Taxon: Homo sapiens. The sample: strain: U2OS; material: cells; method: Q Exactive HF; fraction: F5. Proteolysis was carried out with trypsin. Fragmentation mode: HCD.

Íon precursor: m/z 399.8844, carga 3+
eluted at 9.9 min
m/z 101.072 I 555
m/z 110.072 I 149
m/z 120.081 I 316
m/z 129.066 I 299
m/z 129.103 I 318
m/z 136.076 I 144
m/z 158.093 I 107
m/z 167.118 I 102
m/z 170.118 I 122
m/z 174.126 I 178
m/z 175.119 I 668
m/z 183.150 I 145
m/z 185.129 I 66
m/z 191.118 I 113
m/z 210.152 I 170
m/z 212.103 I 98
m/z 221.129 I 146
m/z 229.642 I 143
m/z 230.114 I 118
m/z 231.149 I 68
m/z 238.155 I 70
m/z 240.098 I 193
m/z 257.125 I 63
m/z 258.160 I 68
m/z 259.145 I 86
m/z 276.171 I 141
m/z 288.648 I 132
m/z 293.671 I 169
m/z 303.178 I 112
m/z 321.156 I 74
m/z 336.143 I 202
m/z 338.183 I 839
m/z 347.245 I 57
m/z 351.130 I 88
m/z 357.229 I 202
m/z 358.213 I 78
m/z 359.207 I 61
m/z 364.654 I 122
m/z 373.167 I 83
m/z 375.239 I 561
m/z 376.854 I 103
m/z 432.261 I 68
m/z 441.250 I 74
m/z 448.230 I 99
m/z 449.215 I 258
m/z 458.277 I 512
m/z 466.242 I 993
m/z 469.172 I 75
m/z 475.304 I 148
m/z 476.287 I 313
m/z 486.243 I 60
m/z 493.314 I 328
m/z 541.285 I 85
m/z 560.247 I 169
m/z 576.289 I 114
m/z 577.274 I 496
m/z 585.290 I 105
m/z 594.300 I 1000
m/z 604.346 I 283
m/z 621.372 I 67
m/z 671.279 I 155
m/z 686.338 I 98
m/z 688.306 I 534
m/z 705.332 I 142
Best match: KFVTQQQYR, probability 0.99
Monoisotopic mass: 1196.6302 Da | Precursor error: +1.0 ppm | Matched intensity: 63% | Bond coverage: 7 of 8 | From protein: E3 SUMO-protein ligase ZNF451 (ZNF451, Q9Y4E5) | Residues: 220-228 | Protein's organism: Homo sapiens | Neutral mass: 1196.631 Da
Fragment ions: 594.30 y4, 466.24 y3, 338.18 y2, 175.12 y1, 375.24 b3, 101.07 immonium Q, 458.28 b4-H2O, 577.27 y4-NH3, 120.08 immonium F, 476.29 b4, 604.35 b5, 449.22 y3-NH3, 357.23 b3-H2O, 293.67 b5-H2O++, 136.08 immonium Y, 229.64 b4-H2O++, 705.33 y5-NH3, 276.17 b2, 230.11 TQ internal, 576.29 y4-H2O, 158.09 y1-NH3, 448.23 y3-H2O, 212.10 TQ-H2O internal, 259.15 b2-NH3, 358.21 b3-NH3, 321.16 y2-NH3, 258.16 b2-H2O, 257.13 QQ internal, 347.25 a3